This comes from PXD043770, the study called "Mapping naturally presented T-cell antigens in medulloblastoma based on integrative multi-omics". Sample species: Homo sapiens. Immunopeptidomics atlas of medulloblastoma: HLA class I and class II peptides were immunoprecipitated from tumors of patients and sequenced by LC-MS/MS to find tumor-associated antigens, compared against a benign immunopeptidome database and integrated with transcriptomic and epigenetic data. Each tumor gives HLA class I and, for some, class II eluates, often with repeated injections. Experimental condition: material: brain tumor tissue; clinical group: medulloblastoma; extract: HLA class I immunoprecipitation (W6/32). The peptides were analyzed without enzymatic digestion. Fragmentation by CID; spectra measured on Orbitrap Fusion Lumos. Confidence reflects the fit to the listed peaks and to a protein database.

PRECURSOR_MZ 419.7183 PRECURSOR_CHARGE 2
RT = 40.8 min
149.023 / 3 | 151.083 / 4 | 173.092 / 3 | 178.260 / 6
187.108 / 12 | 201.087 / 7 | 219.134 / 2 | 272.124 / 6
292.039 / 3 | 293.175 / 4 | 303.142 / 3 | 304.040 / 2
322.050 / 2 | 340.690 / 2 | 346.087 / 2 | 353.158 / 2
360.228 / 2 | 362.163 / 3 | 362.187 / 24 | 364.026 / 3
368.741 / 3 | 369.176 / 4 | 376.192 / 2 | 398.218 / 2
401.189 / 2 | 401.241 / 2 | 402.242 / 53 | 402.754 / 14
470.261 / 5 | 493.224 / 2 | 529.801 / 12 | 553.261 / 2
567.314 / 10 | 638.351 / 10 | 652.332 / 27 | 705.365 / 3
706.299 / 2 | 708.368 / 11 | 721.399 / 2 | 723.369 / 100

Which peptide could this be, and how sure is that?
AEAPPSVAP
Reliability: secure, 99%

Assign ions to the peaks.
b8 (723.37), b7 (652.33), y2 (187.11), y6 (567.31), y7 (638.35), b2 (201.09), b3 (272.12), y5 (470.26), b4 (369.18), a2 (173.09), b6 (553.26)

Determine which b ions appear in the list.
b2, b3, b4, b6, b7 and b8.

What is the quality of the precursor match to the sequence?
m/z calculated: 419.7189. Resulting error: -1.4 ppm.